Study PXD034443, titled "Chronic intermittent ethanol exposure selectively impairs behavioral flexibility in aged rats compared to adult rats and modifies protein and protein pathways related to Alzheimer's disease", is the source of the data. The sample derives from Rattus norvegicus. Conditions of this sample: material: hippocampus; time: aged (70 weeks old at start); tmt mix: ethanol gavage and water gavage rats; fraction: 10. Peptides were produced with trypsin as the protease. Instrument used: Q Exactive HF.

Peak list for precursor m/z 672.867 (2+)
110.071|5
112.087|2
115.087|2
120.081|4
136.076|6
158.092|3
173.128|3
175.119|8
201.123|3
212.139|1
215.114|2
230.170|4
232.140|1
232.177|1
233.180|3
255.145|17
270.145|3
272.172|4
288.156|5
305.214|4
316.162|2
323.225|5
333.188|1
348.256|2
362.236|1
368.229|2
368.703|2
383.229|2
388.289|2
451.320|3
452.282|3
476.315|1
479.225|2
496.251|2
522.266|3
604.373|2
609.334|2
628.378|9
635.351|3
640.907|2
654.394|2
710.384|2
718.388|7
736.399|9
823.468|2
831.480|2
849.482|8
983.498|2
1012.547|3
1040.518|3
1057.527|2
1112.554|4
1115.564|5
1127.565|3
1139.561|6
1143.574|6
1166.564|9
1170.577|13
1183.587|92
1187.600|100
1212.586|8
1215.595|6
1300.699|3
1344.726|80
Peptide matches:
  (tmtpro)-GC(cam)LTLYTGR, probable, 90%
Mods: a TMTpro tag on the N-terminus and carbamidomethylation on C2; Calculated monoisotopic mass: 1343.7192 Da; Intensity explained: 31%; Precursor neutral mass: 1343.719 Da; Order not shown by the fragments: none
Matched peaks:
  112.09 Imm-R-NH3
  136.08 Imm-Y
  158.09 y1-NH3
  175.12 y1
  215.11 y2-NH3
  232.14 y2
  305.21 intact tag
  316.16 y3-NH3
  333.19 y3
  362.24 b1
  479.23 y4-NH3
  496.25 y4
  522.27 b2
  609.33 y5
  635.35 b3
  710.38 y6
  718.39 b4-H2O
  736.40 b4
  823.47 y7
  831.48 b5-H2O
  849.48 b5
  983.50 y8
  1012.55 b6
  1344.73 parent